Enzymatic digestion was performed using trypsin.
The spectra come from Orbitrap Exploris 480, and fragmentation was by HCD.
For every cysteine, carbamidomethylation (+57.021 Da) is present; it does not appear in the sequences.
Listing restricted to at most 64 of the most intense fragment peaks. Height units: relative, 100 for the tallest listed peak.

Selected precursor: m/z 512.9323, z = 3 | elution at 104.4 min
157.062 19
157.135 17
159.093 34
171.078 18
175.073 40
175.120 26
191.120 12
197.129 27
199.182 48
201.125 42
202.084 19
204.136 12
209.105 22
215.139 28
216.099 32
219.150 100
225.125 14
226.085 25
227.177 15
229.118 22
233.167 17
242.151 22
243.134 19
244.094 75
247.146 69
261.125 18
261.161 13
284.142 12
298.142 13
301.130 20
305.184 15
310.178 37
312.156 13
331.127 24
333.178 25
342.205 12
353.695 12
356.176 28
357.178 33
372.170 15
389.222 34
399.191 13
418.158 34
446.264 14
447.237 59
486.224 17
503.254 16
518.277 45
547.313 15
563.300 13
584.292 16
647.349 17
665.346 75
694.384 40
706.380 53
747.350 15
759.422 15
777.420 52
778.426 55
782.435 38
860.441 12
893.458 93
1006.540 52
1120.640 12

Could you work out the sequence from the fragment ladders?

Precursor neutral mass is 1535.775 Da (m/z 512.9323, charge state 3+).

For the y series, read from the C-terminus and start from water plus a proton (19.018):
y2 310.178: +291.160 = perhaps K + Y (order unknown)
y3 447.237: +137.059 = H
y4 518.277: +71.040 = A
y5 665.346: +147.069 = F
y6 778.426: +113.080 = L/I
y7 893.458: +115.032 = D
y8 1006.540: +113.082 = L/I
Delta (MH+ - last y): 530.24 = a stretch that the mass alone does not identify

Beginning at a proton (1.007), read the b ions from the N-terminus:
b2 175.073: +174.066 = tentatively S + S
b4 418.158: +243.085 = perhaps D + Q, or E + N, or G + W (order unknown)

Across the two ladders, b 418.158 to the complement of y 1006.540: 113.09 = L/I

The steps fix [174.066][243.085]LLDLFAH[291.160], where a mass stands for residues that they leave open. Read L as L or I.

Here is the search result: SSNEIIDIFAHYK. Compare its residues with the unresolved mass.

Gap 174.066 -> SS (174.064)
Gap 243.085 -> NE (243.086)
Gap 291.160 -> YK (291.158)
Peptide mass: 1535.762 Da (calculated).

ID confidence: 99%
Fragment annotation: 310.18 (y2) | 447.24 (y3) | 518.28 (y4) | 665.35 (y5) | 333.18 (y5++) | 778.43 (y6) | 893.46 (y7) | 1006.54 (y8) | 175.07 (b2) | 418.16 (b4) | 157.06 (b2-H2O) | 261.13 (a3) | 331.13 (SNE internal) | 342.21 (IID internal) | 356.18 (FAH internal) | 357.18 (NEI internal) | 372.17 (AHY internal)